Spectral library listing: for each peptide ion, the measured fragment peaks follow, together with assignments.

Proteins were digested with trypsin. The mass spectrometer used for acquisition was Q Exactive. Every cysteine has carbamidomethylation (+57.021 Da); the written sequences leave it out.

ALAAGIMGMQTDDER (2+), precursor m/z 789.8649
951.381, 1.00 y8; 304.161, 0.85 y2; 1082.424, 0.77 y9; 185.128, 0.72 b2; 157.133, 0.50 a2; 1252.529, 0.49 y11; 175.118, 0.37 y1; 256.164, 0.35 b3; 201.123, 0.29; 384.223, 0.28 b5
101.071, 0.26 imm(Q); 313.185, 0.25 int LAAG; 200.102, 0.22 int AAG; 187.144, 0.22; 183.112, 0.21; 271.139, 0.21; 110.071, 0.19; 242.149, 0.18 int AGI; 129.102, 0.18; 285.191, 0.17
419.186, 0.16 y3; 894.350, 0.16 y7; 356.228, 0.15 a5; 143.117, 0.14 int GI-CO; 763.316, 0.12 y6; 442.264, 0.11; 104.053, 0.11 imm(M); 244.091, 0.11; 635.258, 0.10 y5; 324.228, 0.09
211.143, 0.09; 268.164, 0.09; 1323.549, 0.08 y12; 147.112, 0.08; 339.201, 0.07; 287.135, 0.06 y2-NH3; 1195.479, 0.06; 469.312, 0.06; 158.092, 0.05 y1-NH3; 130.086, 0.05
339.165, 0.05; 102.055, 0.05 imm(E); 417.244, 0.05; 155.080, 0.05; 115.087, 0.04 int AA-CO; 229.117, 0.04; 225.194, 0.04; 716.390, 0.04; 169.096, 0.04; 183.148, 0.04
258.143, 0.04; 327.202, 0.04 b4; 120.080, 0.03; 211.107, 0.03; 637.169, 0.03; 253.190, 0.03; 169.132, 0.03; 455.189, 0.03; 690.537, 0.03; 620.299, 0.03
171.112, 0.03 int GI; 116.071, 0.03; 686.351, 0.03; 143.080, 0.03 int AA
Est. probability: 0.99

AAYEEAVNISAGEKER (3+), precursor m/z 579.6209
136.076, 1.00 imm(Y); 776.393, 0.39 y7; 1003.515, 0.20 y9; 115.087, 0.15 a2; 265.119, 0.11 int YE-CO; 129.103, 0.10; 200.139, 0.10; 173.129, 0.09 int IS-CO; 235.144, 0.09; 689.354, 0.08 y6
293.113, 0.08 int YE; 143.082, 0.07 b2; 175.120, 0.07 y1; 618.321, 0.06 y5; 159.113, 0.05; 330.131, 0.04 int EEA; 889.460, 0.04 y8; 214.119, 0.04 int VN; 207.113, 0.04; 101.071, 0.03
119.049, 0.03; 657.334, 0.03; 102.056, 0.03 imm(E); 986.474, 0.03 y9-NH3; 147.114, 0.03; 187.108, 0.03; 1173.605, 0.03 y11; 995.492, 0.03; 1489.734, 0.03; 285.157, 0.03 int AVN
1360.456, 0.03; 201.087, 0.03 int EA; 201.123, 0.03 int IS; 259.092, 0.02 int EE; 388.701, 0.02 y7 2+; 312.119, 0.02 int EEA-H2O; 766.808, 0.02; 636.805, 0.02; 401.201, 0.02; 671.355, 0.02 y6-H2O
143.118, 0.02; 130.087, 0.02; 218.152, 0.02; 118.933, 0.01
Est. probability: 0.99

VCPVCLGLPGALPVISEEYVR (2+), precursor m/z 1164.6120
1429.769, 1.00 y13; 1599.874, 0.24 y15; 1091.574, 0.12 y9; 357.159, 0.10 b3; 1872.987, 0.07 y17; 1712.965, 0.06 y16; 1542.859, 0.04 y14; 527.265, 0.04 int PVCLG; 1204.651, 0.04 y10; 612.355, 0.04
1871.994, 0.03; 260.107, 0.03 b2; 1332.711, 0.03 y12; 331.143, 0.03 int CLG; 1548.153, 0.03; 2069.093, 0.03 y19; 640.350, 0.03 int PVCLGL; 782.369, 0.03 y6; 169.132, 0.03 int PV-CO; 470.242, 0.02 int PVCL
566.295, 0.02 y4; 895.454, 0.02 y7; 1714.955, 0.02; 444.229, 0.02 int CLGL; 1275.694, 0.02 y11; 687.297, 0.02; 197.129, 0.01 int PV; 899.447, 0.01 b8; 1412.757, 0.01 y13-NH3; 387.036, 0.01
1411.754, 0.01 y13-H2O; 800.379, 0.01; 437.252, 0.01 y3; 456.229, 0.01 b4; 786.362, 0.01 b7; 499.273, 0.01; 175.119, 0.01 y1; 328.169, 0.01; 630.274, 0.01
Est. probability: 0.99

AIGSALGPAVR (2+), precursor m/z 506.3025
827.473, 1.00 y9; 157.134, 0.61 a2; 499.300, 0.28 y5; 257.197, 0.19; 612.384, 0.17 y6; 175.119, 0.15 y1; 185.129, 0.14 b2; 683.419, 0.14 y7; 363.181, 0.13; 136.076, 0.10
147.113, 0.10; 201.124, 0.08; 442.278, 0.05 y4; 120.081, 0.05; 173.129, 0.05; 488.321, 0.05; 811.357, 0.05; 770.458, 0.05 y8; 762.384, 0.05; 482.274, 0.04 y5-NH3
198.088, 0.04; 317.177, 0.04; 110.072, 0.04; 242.149, 0.04 b3; 311.172, 0.03 b4-H2O; 101.071, 0.03; 102.055, 0.03; 813.525, 0.03; 217.119, 0.03; 157.098, 0.03
274.186, 0.03 y2; 308.171, 0.03; 257.162, 0.03 y2-NH3; 130.086, 0.03; 258.147, 0.03 int IGS; 183.113, 0.02; 357.250, 0.02; 362.114, 0.02; 158.092, 0.02 y1-NH3; 268.163, 0.02
211.145, 0.02; 128.108, 0.02; 130.066, 0.02; 226.120, 0.02 int GPA; 350.184, 0.02; 297.163, 0.02; 119.697, 0.01; 111.221, 0.01; 118.306, 0.01
Est. probability: 0.99